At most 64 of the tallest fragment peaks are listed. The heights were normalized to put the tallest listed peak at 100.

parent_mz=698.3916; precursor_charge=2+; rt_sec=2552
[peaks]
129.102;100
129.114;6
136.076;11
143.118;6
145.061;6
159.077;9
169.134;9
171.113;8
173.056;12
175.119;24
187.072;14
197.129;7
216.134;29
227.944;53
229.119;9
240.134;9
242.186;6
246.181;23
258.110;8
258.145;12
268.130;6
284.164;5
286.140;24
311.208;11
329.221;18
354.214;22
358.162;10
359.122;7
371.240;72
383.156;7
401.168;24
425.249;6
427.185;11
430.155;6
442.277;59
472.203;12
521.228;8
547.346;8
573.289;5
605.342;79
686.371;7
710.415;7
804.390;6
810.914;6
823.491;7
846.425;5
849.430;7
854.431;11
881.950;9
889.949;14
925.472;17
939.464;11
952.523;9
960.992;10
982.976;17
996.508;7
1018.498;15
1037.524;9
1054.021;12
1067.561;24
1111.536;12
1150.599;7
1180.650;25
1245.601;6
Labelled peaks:
- y2 +KV, 246.181
- y5 +STI, 547.346
- y6 +Y, 710.415
- y7 +L, 823.491
- y8 +E, 952.523
- y9 +D, 1067.561
- y10 +I, 1180.650
- b2 +SK, 216.134
- b3 +I, 329.221
- b5 +DE, 573.289
- b6 +L, 686.371
- b7 +Y, 849.430
- b9 +ST, 1037.524
- b10 +I, 1150.599
- b3-H2O, 311.208
- internal IDE, 358.162
- internal DELY, 521.228
- imm Y, 136.076
Ranking:
#1 SKIDELYSTIKV (very high)
PTMs: none
Formula: C63H106N14O21
Calculated monoisotopic mass: 1394.7657 Da
Precursor error: +2.1 ppm
Intensity explained: 22%
Bond coverage: 8 of 11
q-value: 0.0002
Measured neutral mass: 1394.769 Da
Residues whose order the peaks leave open: S1-K2, S8-T9, K11-V12

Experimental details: Species listed for the study: Mus musculus and Heterocephalus glaber. Sample conditions: extract: in-gel tryptic digest. Digested with trypsin. How were the spectra acquired? On Orbitrap Exploris 480, using HCD.